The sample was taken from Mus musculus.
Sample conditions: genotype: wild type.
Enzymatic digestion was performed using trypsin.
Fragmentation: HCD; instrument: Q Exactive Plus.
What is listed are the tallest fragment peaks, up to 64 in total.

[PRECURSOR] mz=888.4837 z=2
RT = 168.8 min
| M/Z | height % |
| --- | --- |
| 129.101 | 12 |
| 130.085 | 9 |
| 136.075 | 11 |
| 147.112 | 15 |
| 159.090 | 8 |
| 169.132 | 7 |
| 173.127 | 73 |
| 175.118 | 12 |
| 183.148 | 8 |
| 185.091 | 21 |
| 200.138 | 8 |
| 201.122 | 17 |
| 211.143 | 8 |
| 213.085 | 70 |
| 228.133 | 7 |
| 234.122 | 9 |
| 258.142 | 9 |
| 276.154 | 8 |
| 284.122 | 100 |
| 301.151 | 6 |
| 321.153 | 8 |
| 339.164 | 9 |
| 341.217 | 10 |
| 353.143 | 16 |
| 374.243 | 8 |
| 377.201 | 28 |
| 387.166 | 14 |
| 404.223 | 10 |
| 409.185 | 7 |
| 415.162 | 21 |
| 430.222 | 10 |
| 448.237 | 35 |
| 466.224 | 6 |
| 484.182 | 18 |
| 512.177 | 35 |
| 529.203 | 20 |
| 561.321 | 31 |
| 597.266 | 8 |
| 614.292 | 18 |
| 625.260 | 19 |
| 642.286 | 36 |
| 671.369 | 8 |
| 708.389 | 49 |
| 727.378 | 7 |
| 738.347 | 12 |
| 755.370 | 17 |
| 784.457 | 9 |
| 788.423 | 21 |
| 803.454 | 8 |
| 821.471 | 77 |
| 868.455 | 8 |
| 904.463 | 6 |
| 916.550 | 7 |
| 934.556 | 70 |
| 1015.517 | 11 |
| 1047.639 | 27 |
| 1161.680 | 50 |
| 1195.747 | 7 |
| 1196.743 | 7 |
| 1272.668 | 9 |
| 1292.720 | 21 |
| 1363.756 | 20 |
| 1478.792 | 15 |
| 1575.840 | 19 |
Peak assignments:
  129.10 y(1)-H2O
  130.09 y(1)-NH3
  147.11 y(1)
  173.13 a(2)
  183.15 int(IP-CO)
  185.09 int(PD-CO)
  200.14 int(NL-CO)
  201.12 b(2)
  211.14 int(IP)
  213.09 int(PD)
  228.13 int(NL)
  258.14 y(2)-H2O
  276.15 y(2)
  284.12 int(PDA)
  341.22 int(NLI)
  374.24 int(ILF)
  377.20 y(3)
  415.16 int(PDAM)
  448.24 y(4)
  466.22 b(5)-H2O
  529.20 int(PDAMN)
  561.32 y(5)
  597.27 b(6)-H2O
  642.29 int(PDAMNL)
  708.39 y(6)
  788.42 y(14)^2+
  803.45 y(7)-H2O
  821.47 y(7)
  916.55 y(8)-H2O
  934.56 y(8)
  1047.64 y(9)
  1161.68 y(10)
  1292.72 y(11)
  1363.76 y(12)
  1478.79 y(13)
  1575.84 y(14)
Match: SIPDAMNLILFLATEK
Confidence in the match: 0.99
Not ruled out: -
Formula: C81H134N18O24S
Calculated mass: 1774.9539 Da
Precursor error: -0.6 ppm
Bond coverage: 14 of 15
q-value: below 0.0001
Source protein: Leucine-rich PPR motif-containing protein, mitochondrial (Lrpprc, Q6PB66)
Protein's organism: Mus musculus
Measured neutral mass: 1774.953 Da
Order not fixed by the main ion series: S1-I2